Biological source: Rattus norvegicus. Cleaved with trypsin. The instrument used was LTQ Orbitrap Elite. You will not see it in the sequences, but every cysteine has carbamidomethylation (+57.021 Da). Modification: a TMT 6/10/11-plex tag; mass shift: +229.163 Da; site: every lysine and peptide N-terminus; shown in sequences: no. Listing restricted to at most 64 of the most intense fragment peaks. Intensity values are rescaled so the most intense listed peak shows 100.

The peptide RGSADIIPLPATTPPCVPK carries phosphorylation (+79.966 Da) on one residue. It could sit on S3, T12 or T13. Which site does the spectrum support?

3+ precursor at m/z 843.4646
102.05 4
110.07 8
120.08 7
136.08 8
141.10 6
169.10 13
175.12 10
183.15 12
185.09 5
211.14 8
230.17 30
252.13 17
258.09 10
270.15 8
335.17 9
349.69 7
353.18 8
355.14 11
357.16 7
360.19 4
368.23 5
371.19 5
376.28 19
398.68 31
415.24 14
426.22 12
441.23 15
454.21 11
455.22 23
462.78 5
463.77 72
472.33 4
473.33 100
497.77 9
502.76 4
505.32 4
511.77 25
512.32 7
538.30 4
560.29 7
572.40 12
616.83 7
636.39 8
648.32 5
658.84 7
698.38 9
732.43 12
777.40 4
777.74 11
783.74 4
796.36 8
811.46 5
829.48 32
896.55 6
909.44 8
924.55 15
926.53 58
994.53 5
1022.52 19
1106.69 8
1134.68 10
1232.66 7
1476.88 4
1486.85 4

What is seen for b5(2+) at 398.68, b6(2+) at 455.22 and b7(2+) at 511.77 fits S3 and does not fit T12. The signal assigned to b5(2+) at 398.68, b6(2+) at 455.22 and b7(2+) at 511.77 is compatible with S3 and not with T13. The peptide is RGS(+79.97)ADIIPLPATTPPCVPK, with the modification on S3.

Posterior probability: 0.99
Fragment annotation: [(141.10, "internal PA-CO"), (169.10, "internal PA"), (183.15, "internal IP-CO"), (211.14, "internal IP"), (230.17, "cleaved tag"), (252.13, "internal PAT-H2O"), (258.09, "internal PC"), (270.15, "internal PAT"), (349.69, "b5-H3PO4(2+)"), (355.14, "internal PPC"), (357.16, "internal PCV"), (371.19, "internal PATT"), (376.28, "y1"), (398.68, "b5(2+)"), (415.24, "y5(2+)"), (454.21, "internal PPCV"), (455.22, "b6(2+)"), (462.78, "b7-H3PO4(2+)"), (463.77, "y6(2+)"), (473.33, "y2"), (502.76, "b7-H2O(2+)"), (511.77, "b7(2+)"), (512.32, "b3-H3PO4"), (560.29, "b8(2+)"), (572.40, "y3"), (616.83, "b9(2+)"), (698.38, "b5-H3PO4"), (732.43, "y4"), (796.36, "b5"), (811.46, "b6-H3PO4"), (829.48, "y5"), (909.44, "b6"), (924.55, "b7-H3PO4"), (926.53, "y6"), (994.53, "a7"), (1022.52, "b7"), (1134.68, "b9-H3PO4"), (1232.66, "b9")]